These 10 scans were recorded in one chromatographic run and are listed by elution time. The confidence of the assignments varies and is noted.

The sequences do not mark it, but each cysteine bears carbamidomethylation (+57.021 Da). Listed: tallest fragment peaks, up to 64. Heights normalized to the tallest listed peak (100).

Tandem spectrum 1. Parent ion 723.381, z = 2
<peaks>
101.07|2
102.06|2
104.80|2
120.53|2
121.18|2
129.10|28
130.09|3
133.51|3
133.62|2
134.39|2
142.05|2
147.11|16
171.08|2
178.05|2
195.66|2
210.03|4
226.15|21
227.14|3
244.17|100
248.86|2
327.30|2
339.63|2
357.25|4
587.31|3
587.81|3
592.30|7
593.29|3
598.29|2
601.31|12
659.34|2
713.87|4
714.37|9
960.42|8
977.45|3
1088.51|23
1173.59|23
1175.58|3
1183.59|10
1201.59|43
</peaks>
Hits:
1) ASSWNREEKIPK at M+1	fair
Marked peaks:
<peaks>
101.07|2 "?"
102.06|2 "E immonium"
104.80|2 "?"
120.53|2 "?"
121.18|2 "?"
129.10|28 "y1-H2O"
130.09|3 "y1-NH3"
133.51|3 "?"
133.62|2 "?"
134.39|2 "?"
142.05|2 "?"
147.11|16 "y1"
171.08|2 "?"
178.05|2 "?"
195.66|2 "?"
210.03|4 "?"
226.15|21 "y2-H2O"
227.14|3 "y2-NH3"
244.17|100 "y2"
248.86|2 "?"
327.30|2 "?"
339.63|2 "?"
357.25|4 "y3"
587.31|3 "?"
587.81|3 "?"
592.30|7 "b10-H2O++"
593.29|3 "?"
598.29|2 "?"
601.31|12 "b10++"
659.34|2 "?"
713.87|4 "parent-H2O++"
714.37|9 "parent-NH3++"
960.42|8 "b8"
977.45|3 "?"
1088.51|23 "b9"
1173.59|23 "a10"
1175.58|3 "?"
1183.59|10 "b10-H2O"
1201.59|43 "b10"
</peaks>

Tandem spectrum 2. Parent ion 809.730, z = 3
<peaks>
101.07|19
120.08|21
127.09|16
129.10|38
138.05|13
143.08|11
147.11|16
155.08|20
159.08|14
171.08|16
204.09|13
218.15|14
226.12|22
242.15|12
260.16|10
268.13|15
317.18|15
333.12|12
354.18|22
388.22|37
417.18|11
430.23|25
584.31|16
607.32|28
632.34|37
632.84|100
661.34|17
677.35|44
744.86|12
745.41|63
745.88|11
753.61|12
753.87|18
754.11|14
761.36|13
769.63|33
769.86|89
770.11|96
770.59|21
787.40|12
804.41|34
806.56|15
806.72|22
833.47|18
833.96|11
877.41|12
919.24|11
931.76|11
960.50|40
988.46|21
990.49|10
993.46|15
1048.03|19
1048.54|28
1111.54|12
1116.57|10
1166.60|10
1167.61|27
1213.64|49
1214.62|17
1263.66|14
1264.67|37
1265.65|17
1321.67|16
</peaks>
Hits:
1) M[Oxidation]GQN[Deamidated]GQEPVKQPGVGVGLADTEAK	fair
Marked peaks:
<peaks>
101.07|19 "Q immonium"
120.08|21 "?"
127.09|16 "?"
129.10|38 "y1-H2O"
138.05|13 "?"
143.08|11 "?"
147.11|16 "y1"
155.08|20 "?"
159.08|14 "?"
171.08|16 "?"
204.09|13 "?"
218.15|14 "y2"
226.12|22 "?"
242.15|12 "?"
260.16|10 "?"
268.13|15 "?"
317.18|15 "?"
333.12|12 "b3"
354.18|22 "?"
388.22|37 "?"
417.18|11 "?"
430.23|25 "y4-H2O"
584.31|16 "?"
607.32|28 "y13++"
632.34|37 "?"
632.84|100 "?"
661.34|17 "?"
677.35|44 "?"
744.86|12 "?"
745.41|63 "?"
745.88|11 "?"
753.61|12 "?"
753.87|18 "?"
754.11|14 "?"
761.36|13 "?"
769.63|33 "?"
769.86|89 "?"
770.11|96 "?"
770.59|21 "?"
787.40|12 "?"
804.41|34 "y8"
806.56|15 "?"
806.72|22 "?"
833.47|18 "y17++"
833.96|11 "?"
877.41|12 "?"
919.24|11 "?"
931.76|11 "?"
960.50|40 "y10"
988.46|21 "?"
990.49|10 "b20++"
993.46|15 "?"
1048.03|19 "y21++"
1048.54|28 "y21++ isotope"
1111.54|12 "?"
1116.57|10 "?"
1166.60|10 "?"
1167.61|27 "?"
1213.64|49 "y13"
1214.62|17 "?"
1263.66|14 "?"
1264.67|37 "?"
1265.65|17 "?"
1321.67|16 "?"
</peaks>

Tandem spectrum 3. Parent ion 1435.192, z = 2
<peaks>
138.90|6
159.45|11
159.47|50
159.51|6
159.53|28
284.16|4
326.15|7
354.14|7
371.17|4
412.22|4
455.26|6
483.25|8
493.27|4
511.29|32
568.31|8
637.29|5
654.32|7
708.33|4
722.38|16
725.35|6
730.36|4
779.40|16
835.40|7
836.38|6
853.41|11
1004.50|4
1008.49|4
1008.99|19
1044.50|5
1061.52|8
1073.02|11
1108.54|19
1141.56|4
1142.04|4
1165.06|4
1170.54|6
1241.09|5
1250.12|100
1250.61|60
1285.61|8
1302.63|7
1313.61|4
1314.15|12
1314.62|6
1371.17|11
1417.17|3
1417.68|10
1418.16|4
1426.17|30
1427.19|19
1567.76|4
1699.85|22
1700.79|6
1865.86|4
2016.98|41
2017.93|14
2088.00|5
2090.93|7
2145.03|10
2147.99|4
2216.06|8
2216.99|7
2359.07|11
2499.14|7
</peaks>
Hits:
1) GANGAP[Oxidation]GIAGAP[Oxidation]GFP[Oxidation]GARGPSGPQGPGGPP[Oxidation]GPK	speculative
Marked peaks:
<peaks>
138.90|6 "?"
159.45|11 "?"
159.47|50 "?"
159.51|6 "?"
159.53|28 "?"
284.16|4 "y3-NH3"
326.15|7 "?"
354.14|7 "b5-NH3"
371.17|4 "b5"
412.22|4 "int P[Oxidation]GIAG"
455.26|6 "?"
483.25|8 "int P[Oxidation]GIAGA"
493.27|4 "?"
511.29|32 "y5"
568.31|8 "y6"
637.29|5 "b8-NH3"
654.32|7 "b8"
708.33|4 "b9-NH3"
722.38|16 "y8"
725.35|6 "b9"
730.36|4 "?"
779.40|16 "y9"
835.40|7 "b11-H2O"
836.38|6 "b11-NH3"
853.41|11 "b11"
1004.50|4 "y11"
1008.49|4 "?"
1008.99|19 "y22++"
1044.50|5 "y23++"
1061.52|8 "y12"
1073.02|11 "y24++"
1108.54|19 "y25++"
1141.56|4 "?"
1142.04|4 "?"
1165.06|4 "?"
1170.54|6 "b14"
1241.09|5 "y28-H2O++"
1250.12|100 "y28++"
1250.61|60 "?"
1285.61|8 "y15-NH3"
1302.63|7 "y15"
1313.61|4 "b31++"
1314.15|12 "y30++"
1314.62|6 "?"
1371.17|11 "y31++"
1417.17|3 "?"
1417.68|10 "?"
1418.16|4 "?"
1426.17|30 "?"
1427.19|19 "?"
1567.76|4 "b18"
1699.85|22 "y19"
1700.79|6 "?"
1865.86|4 "b22"
2016.98|41 "y22"
2017.93|14 "?"
2088.00|5 "y23"
2090.93|7 "?"
2145.03|10 "y24"
2147.99|4 "b25"
2216.06|8 "y25"
2216.99|7 "?"
2359.07|11 "?"
2499.14|7 "?"
</peaks>

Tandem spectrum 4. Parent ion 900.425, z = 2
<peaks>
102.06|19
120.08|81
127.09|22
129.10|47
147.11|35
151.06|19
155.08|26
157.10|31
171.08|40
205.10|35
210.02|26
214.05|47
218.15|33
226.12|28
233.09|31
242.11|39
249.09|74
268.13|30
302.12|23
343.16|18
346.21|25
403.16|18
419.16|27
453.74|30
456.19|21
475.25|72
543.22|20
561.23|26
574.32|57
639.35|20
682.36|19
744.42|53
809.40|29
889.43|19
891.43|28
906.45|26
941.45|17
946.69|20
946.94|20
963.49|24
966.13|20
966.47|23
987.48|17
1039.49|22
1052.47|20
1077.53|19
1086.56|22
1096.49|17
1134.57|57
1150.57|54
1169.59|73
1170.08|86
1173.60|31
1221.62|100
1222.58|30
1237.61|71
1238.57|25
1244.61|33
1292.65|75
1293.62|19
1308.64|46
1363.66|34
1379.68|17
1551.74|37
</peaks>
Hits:
1) TMSTAASGTTM[Oxidation]GLVEQAK	firm
Modified residues: oxidation on M11
Explained intensity: 30%
Species: Homo sapiens
Residues the ladder does not order: T1-M2, S3-T4, G8-M11, G12-L13
Marked peaks:
<peaks>
102.06|19 "E immonium"
120.08|81 "?"
127.09|22 "?"
129.10|47 "y1-H2O"
147.11|35 "y1"
151.06|19 "?"
155.08|26 "?"
157.10|31 "?"
171.08|40 "?"
205.10|35 "a2"
210.02|26 "?"
214.05|47 "?"
218.15|33 "y2"
226.12|28 "?"
233.09|31 "b2"
242.11|39 "?"
249.09|74 "?"
268.13|30 "?"
302.12|23 "b3-H2O"
343.16|18 "?"
346.21|25 "y3"
403.16|18 "b4-H2O"
419.16|27 "?"
453.74|30 "?"
456.19|21 "?"
475.25|72 "y4"
543.22|20 "?"
561.23|26 "?"
574.32|57 "y5"
639.35|20 "?"
682.36|19 "?"
744.42|53 "y7"
809.40|29 "?"
889.43|19 "?"
891.43|28 "parent-H2O++"
906.45|26 "?"
941.45|17 "?"
946.69|20 "?"
946.94|20 "?"
963.49|24 "?"
966.13|20 "?"
966.47|23 "?"
987.48|17 "?"
1039.49|22 "?"
1052.47|20 "?"
1077.53|19 "?"
1086.56|22 "?"
1096.49|17 "?"
1134.57|57 "?"
1150.57|54 "y11"
1169.59|73 "?"
1170.08|86 "?"
1173.60|31 "?"
1221.62|100 "?"
1222.58|30 "?"
1237.61|71 "y12"
1238.57|25 "?"
1244.61|33 "?"
1292.65|75 "?"
1293.62|19 "?"
1308.64|46 "y13"
1363.66|34 "?"
1379.68|17 "y14"
1551.74|37 "?"
</peaks>

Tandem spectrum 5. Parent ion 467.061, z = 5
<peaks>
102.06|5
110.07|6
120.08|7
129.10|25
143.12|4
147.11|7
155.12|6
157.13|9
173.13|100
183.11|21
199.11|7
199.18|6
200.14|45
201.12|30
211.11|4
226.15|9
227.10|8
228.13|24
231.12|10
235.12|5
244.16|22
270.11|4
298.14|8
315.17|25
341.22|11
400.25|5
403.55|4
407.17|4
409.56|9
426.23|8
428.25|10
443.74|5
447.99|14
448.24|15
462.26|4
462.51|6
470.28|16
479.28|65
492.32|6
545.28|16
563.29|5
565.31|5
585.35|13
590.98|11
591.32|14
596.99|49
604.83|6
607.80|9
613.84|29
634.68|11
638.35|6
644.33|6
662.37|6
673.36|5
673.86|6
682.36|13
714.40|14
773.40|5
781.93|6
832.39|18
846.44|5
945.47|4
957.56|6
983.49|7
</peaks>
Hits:
1) SLNLLPEAKHPGDPQRGFKPK at M+2	firm
Modified residues: none
Explained intensity: 73%
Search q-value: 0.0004
Species: Homo sapiens
Residues the ladder does not order: S1-L2, A8-K9, G12-D13, P14-K19
Marked peaks:
<peaks>
102.06|5 "E immonium"
110.07|6 "H immonium"
120.08|7 "F immonium"
129.10|25 "y1-H2O"
143.12|4 "?"
147.11|7 "y1"
155.12|6 "?"
157.13|9 "?"
173.13|100 "a2"
183.11|21 "b2-H2O"
199.11|7 "int PE-CO"
199.18|6 "?"
200.14|45 "int AK"
201.12|30 "b2"
211.11|4 "?"
226.15|9 "y2-H2O"
227.10|8 "int PE"
228.13|24 "int LN"
231.12|10 "?"
235.12|5 "int HP"
244.16|22 "y2"
270.11|4 "int PGD"
298.14|8 "b3-NH3"
315.17|25 "b3"
341.22|11 "int LNL"
400.25|5 "a4"
403.55|4 "?"
407.17|4 "int HPGD"
409.56|9 "y11+++"
426.23|8 "int PEAK"
428.25|10 "b4"
443.74|5 "?"
447.99|14 "?"
448.24|15 "?"
462.26|4 "?"
462.51|6 "?"
470.28|16 "?"
479.28|65 "y8++"
492.32|6 "?"
545.28|16 "?"
563.29|5 "int PEAKH"
565.31|5 "y10++"
585.35|13 "?"
590.98|11 "?"
591.32|14 "?"
596.99|49 "y16+++"
604.83|6 "y11-H2O++"
607.80|9 "?"
613.84|29 "y11++"
634.68|11 "y17+++"
638.35|6 "?"
644.33|6 "?"
662.37|6 "?"
673.36|5 "y12-H2O++"
673.86|6 "?"
682.36|13 "y12++"
714.40|14 "int PQRGFK"
773.40|5 "?"
781.93|6 "y14++"
832.39|18 "?"
846.44|5 "y15++"
945.47|4 "?"
957.56|6 "y8"
983.49|7 "?"
</peaks>

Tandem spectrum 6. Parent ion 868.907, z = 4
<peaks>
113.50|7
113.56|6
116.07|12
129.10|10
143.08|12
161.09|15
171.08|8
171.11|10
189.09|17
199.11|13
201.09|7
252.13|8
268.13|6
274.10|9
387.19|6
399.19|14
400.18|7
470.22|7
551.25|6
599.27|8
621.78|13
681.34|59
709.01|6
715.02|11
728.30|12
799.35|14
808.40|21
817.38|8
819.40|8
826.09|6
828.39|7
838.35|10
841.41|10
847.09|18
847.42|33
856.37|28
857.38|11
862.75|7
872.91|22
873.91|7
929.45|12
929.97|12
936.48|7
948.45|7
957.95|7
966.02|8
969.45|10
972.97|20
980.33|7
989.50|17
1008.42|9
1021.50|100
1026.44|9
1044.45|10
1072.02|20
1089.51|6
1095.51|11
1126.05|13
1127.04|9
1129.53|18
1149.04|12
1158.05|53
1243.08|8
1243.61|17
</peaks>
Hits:
1) STPTAEAEEAGIGDTPSLEDEAAGHVTQARM[Oxidation]VSK at M+1	good
Modified residues: oxidation on M31
Explained intensity: 62%
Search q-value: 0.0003
Species: Homo sapiens
Residues the ladder does not order: S1-T2, P3-T4, A5-A10, D20-V26, T27-K34
Marked peaks:
<peaks>
113.50|7 "?"
113.56|6 "?"
116.07|12 "?"
129.10|10 "y1-H2O"
143.08|12 "int AA"
161.09|15 "a2"
171.08|8 "b2-H2O"
171.11|10 "int GI"
189.09|17 "b2"
199.11|13 "int TP"
201.09|7 "int AE"
252.13|8 "?"
268.13|6 "b3-H2O"
274.10|9 "int GDT"
387.19|6 "b4"
399.19|14 "int PTAE"
400.18|7 "?"
470.22|7 "int PTAEA"
551.25|6 "?"
599.27|8 "int PTAEAE"
621.78|13 "?"
681.34|59 "y19+++"
709.01|6 "?"
715.02|11 "y20+++"
728.30|12 "?"
799.35|14 "?"
808.40|21 "y15++"
817.38|8 "?"
819.40|8 "?"
826.09|6 "?"
828.39|7 "?"
838.35|10 "?"
841.41|10 "?"
847.09|18 "?"
847.42|33 "?"
856.37|28 "?"
857.38|11 "?"
862.75|7 "?"
872.91|22 "y16++"
873.91|7 "?"
929.45|12 "y17++"
929.97|12 "?"
936.48|7 "y8"
948.45|7 "?"
957.95|7 "?"
966.02|8 "?"
969.45|10 "?"
972.97|20 "y18++"
980.33|7 "?"
989.50|17 "y19-CH4SO++"
1008.42|9 "?"
1021.50|100 "y19++"
1026.44|9 "b11-H2O"
1044.45|10 "b11"
1072.02|20 "y20++"
1089.51|6 "?"
1095.51|11 "?"
1126.05|13 "y22-CH4SO++"
1127.04|9 "?"
1129.53|18 "y21++"
1149.04|12 "y22-H2O++"
1158.05|53 "y22++"
1243.08|8 "y24++"
1243.61|17 "?"
</peaks>

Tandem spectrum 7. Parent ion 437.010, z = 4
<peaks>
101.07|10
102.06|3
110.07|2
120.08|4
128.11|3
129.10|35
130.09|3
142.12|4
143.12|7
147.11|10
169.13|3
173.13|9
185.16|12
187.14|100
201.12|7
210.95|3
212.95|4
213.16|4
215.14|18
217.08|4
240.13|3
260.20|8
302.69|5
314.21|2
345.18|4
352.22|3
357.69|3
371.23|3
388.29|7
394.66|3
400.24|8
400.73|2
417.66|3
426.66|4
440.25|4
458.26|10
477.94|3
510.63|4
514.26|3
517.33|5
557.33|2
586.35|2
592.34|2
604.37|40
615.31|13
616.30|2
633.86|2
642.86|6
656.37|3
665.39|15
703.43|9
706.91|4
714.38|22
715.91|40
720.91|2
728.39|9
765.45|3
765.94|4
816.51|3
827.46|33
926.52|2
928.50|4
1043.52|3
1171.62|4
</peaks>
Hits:
1) TLVTLREDLVSEKLK at M+1	firm
Modified residues: none
Explained intensity: 67%
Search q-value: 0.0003
Species: Homo sapiens
Residues the ladder does not order: T1-L2, L5-D8
Marked peaks:
<peaks>
101.07|10 "?"
102.06|3 "E immonium"
110.07|2 "?"
120.08|4 "?"
128.11|3 "?"
129.10|35 "y1-H2O"
130.09|3 "y1-NH3"
142.12|4 "?"
143.12|7 "?"
147.11|10 "y1"
169.13|3 "?"
173.13|9 "int VT-CO"
185.16|12 "int LV-CO"
187.14|100 "a2"
201.12|7 "int VT"
210.95|3 "?"
212.95|4 "?"
213.16|4 "int LV"
215.14|18 "b2"
217.08|4 "int SE"
240.13|3 "?"
260.20|8 "y2"
302.69|5 "y5++"
314.21|2 "b3"
345.18|4 "int SEK"
352.22|3 "y6++"
357.69|3 "?"
371.23|3 "int EKL"
388.29|7 "y3"
394.66|3 "?"
400.24|8 "?"
400.73|2 "?"
417.66|3 "?"
426.66|4 "?"
440.25|4 "?"
458.26|10 "int SEKL"
477.94|3 "?"
510.63|4 "y13+++"
514.26|3 "int LRED"
517.33|5 "y4"
557.33|2 "?"
586.35|2 "?"
592.34|2 "?"
604.37|40 "y5"
615.31|13 "?"
616.30|2 "?"
633.86|2 "?"
642.86|6 "?"
656.37|3 "?"
665.39|15 "y11++"
703.43|9 "y6"
706.91|4 "y12-H2O++"
714.38|22 "?"
715.91|40 "y12++"
720.91|2 "?"
728.39|9 "?"
765.45|3 "y13++"
765.94|4 "?"
816.51|3 "y7"
827.46|33 "?"
926.52|2 "?"
928.50|4 "?"
1043.52|3 "?"
1171.62|4 "?"
</peaks>

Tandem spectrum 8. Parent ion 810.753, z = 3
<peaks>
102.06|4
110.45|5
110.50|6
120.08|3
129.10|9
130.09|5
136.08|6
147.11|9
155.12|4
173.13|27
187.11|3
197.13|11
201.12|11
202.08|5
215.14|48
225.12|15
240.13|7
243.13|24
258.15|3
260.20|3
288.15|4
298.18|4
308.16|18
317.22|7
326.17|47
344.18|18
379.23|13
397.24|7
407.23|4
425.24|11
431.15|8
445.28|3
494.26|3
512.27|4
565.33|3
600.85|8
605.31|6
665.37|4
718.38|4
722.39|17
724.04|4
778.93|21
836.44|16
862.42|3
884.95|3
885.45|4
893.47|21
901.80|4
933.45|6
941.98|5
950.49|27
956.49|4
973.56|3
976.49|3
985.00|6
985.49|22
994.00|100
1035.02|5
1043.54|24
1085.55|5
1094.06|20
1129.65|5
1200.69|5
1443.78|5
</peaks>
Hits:
1) ELTVSNNDINEAGVRVLCQGLK at M+1	firm
Modified residues: only the fixed ones
Explained intensity: 84%
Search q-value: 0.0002
Species: Homo sapiens
Residues the ladder does not order: E1-L2, G13-V14, R15-V16
Marked peaks:
<peaks>
102.06|4 "a1"
110.45|5 "?"
110.50|6 "?"
120.08|3 "?"
129.10|9 "y1-H2O"
130.09|5 "y1-NH3"
136.08|6 "?"
147.11|9 "y1"
155.12|4 "?"
173.13|27 "int TV-CO"
187.11|3 "int VS"
197.13|11 "?"
201.12|11 "int TV"
202.08|5 "int SN"
215.14|48 "a2"
225.12|15 "b2-H2O"
240.13|7 "?"
243.13|24 "b2"
258.15|3 "?"
260.20|3 "y2"
288.15|4 "int TVS"
298.18|4 "?"
308.16|18 "?"
317.22|7 "y3"
326.17|47 "b3-H2O"
344.18|18 "b3"
379.23|13 "?"
397.24|7 "?"
407.23|4 "?"
425.24|11 "b4-H2O"
431.15|8 "int SNND"
445.28|3 "y4"
494.26|3 "?"
512.27|4 "b5-H2O"
565.33|3 "y10++"
600.85|8 "y11++"
605.31|6 "y5"
665.37|4 "y12++"
718.38|4 "y6"
722.39|17 "y13++"
724.04|4 "?"
778.93|21 "y14++"
836.44|16 "y15++"
862.42|3 "?"
884.95|3 "y16-NH3++"
885.45|4 "y16-NH3++ isotope"
893.47|21 "y16++"
901.80|4 "?"
933.45|6 "?"
941.98|5 "y17-NH3++"
950.49|27 "y17++"
956.49|4 "?"
973.56|3 "y8"
976.49|3 "?"
985.00|6 "y18-H2O++"
985.49|22 "y18-NH3++"
994.00|100 "y18++"
1035.02|5 "y19-NH3++"
1043.54|24 "y19++"
1085.55|5 "y20-NH3++"
1094.06|20 "y20++"
1129.65|5 "y10"
1200.69|5 "y11"
1443.78|5 "y13"
</peaks>

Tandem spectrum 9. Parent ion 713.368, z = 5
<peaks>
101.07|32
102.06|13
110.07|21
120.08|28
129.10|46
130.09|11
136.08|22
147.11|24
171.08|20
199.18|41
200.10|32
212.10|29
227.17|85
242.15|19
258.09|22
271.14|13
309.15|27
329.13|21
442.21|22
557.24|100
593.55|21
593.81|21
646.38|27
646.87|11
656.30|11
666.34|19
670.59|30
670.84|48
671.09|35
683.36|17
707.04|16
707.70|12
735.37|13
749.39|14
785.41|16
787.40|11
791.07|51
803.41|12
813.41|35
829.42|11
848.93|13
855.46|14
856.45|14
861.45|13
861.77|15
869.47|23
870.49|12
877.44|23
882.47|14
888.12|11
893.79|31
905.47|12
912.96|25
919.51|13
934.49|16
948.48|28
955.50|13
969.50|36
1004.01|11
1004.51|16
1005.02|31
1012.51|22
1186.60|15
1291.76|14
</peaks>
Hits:
1) LLVPCALDPPNPN[Deamidated]CYVCASKPEVTVRLNVHK at M+1	tentative
2) LLVPCALDPPNPNCYVCASKPEVTVRLNVHK at M+2	speculative
3) LLVPCALDPPN[Deamidated]PNCYVCASKPEVTVRLNVHK at M+1	speculative
Either deamidation, or the instrument picked a heavier isotope.
Species: Homo sapiens
Marked peaks for the leading candidate:
<peaks>
101.07|32 "?"
102.06|13 "E immonium"
110.07|21 "H immonium"
120.08|28 "?"
129.10|46 "y1-H2O"
130.09|11 "y1-NH3"
136.08|22 "Y immonium"
147.11|24 "y1"
171.08|20 "?"
199.18|41 "a2"
200.10|32 "?"
212.10|29 "?"
227.17|85 "b2"
242.15|19 "?"
258.09|22 "?"
271.14|13 "?"
309.15|27 "int PPN"
329.13|21 "int PCA"
442.21|22 "?"
557.24|100 "int PCALD"
593.55|21 "?"
593.81|21 "?"
646.38|27 "y11++"
646.87|11 "?"
656.30|11 "?"
666.34|19 "?"
670.59|30 "?"
670.84|48 "?"
671.09|35 "?"
683.36|17 "?"
707.04|16 "?"
707.70|12 "?"
735.37|13 "?"
749.39|14 "?"
785.41|16 "?"
787.40|11 "?"
791.07|51 "?"
803.41|12 "?"
813.41|35 "?"
829.42|11 "y21+++"
848.93|13 "?"
855.46|14 "?"
856.45|14 "?"
861.45|13 "?"
861.77|15 "y22+++"
869.47|23 "y15++"
870.49|12 "?"
877.44|23 "?"
882.47|14 "b8"
888.12|11 "?"
893.79|31 "?"
905.47|12 "?"
912.96|25 "?"
919.51|13 "?"
934.49|16 "?"
948.48|28 "?"
955.50|13 "?"
969.50|36 "?"
1004.01|11 "?"
1004.51|16 "?"
1005.02|31 "?"
1012.51|22 "?"
1186.60|15 "y20++"
1291.76|14 "y11"
</peaks>

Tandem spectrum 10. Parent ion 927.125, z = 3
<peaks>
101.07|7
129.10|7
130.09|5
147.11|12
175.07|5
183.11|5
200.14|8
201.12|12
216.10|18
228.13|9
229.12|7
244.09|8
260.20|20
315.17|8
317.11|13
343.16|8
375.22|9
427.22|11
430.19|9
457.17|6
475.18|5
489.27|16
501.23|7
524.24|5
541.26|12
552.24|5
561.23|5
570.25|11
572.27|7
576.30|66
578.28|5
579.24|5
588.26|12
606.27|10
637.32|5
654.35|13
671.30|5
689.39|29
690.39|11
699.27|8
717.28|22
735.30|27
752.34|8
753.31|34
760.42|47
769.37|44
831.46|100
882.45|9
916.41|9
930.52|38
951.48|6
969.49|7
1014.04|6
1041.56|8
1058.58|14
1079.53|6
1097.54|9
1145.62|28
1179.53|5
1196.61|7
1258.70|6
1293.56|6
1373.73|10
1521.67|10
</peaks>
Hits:
1) SSSSGSLM[Oxidation]PSLENLDLSQVAAISNDLK	firm
Modified residues: oxidation on M8
Explained intensity: 73%
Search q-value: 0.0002
Species: Homo sapiens
Residues the ladder does not order: S3-L7, P9-E12, A21-I22
Marked peaks:
<peaks>
101.07|7 "Q immonium"
129.10|7 "y1-H2O"
130.09|5 "y1-NH3"
147.11|12 "y1"
175.07|5 "b2"
183.11|5 "int SL-H2O"
200.14|8 "int NL-CO"
201.12|12 "int SL"
216.10|18 "int SQ"
228.13|9 "int NL"
229.12|7 "int LD"
244.09|8 "b3-H2O"
260.20|20 "y2"
315.17|8 "int SQV"
317.11|13 "int SND"
343.16|8 "int NLD"
375.22|9 "y3"
427.22|11 "int PSLE"
430.19|9 "int ISND"
457.17|6 "?"
475.18|5 "b6-H2O"
489.27|16 "y4"
501.23|7 "?"
524.24|5 "?"
541.26|12 "int PSLEN"
552.24|5 "?"
561.23|5 "?"
570.25|11 "?"
572.27|7 "?"
576.30|66 "y5"
578.28|5 "?"
579.24|5 "?"
588.26|12 "b7-H2O"
606.27|10 "b7"
637.32|5 "?"
654.35|13 "int PSLENL"
671.30|5 "?"
689.39|29 "?"
690.39|11 "?"
699.27|8 "?"
717.28|22 "?"
735.30|27 "b8-H2O"
752.34|8 "?"
753.31|34 "b8"
760.42|47 "y7"
769.37|44 "?"
831.46|100 "y8"
882.45|9 "?"
916.41|9 "?"
930.52|38 "y9"
951.48|6 "?"
969.49|7 "?"
1014.04|6 "y19++"
1041.56|8 "y10-NH3"
1058.58|14 "y10"
1079.53|6 "?"
1097.54|9 "?"
1145.62|28 "y11"
1179.53|5 "b12"
1196.61|7 "?"
1258.70|6 "y12"
1293.56|6 "b13"
1373.73|10 "y13"
1521.67|10 "b15"
</peaks>

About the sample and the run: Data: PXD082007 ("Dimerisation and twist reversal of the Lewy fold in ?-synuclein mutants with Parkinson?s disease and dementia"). The specimen is from Homo sapiens. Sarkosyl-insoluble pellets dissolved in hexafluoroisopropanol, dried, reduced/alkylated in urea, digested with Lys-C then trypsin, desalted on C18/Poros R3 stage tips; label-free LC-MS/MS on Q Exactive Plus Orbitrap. The sample: material: brain; extract: sarkosyl-insoluble fraction; method: label-free LC-MS/MS, Q Exactive Plus. Cleaved with trypsin. Frag. method: HCD.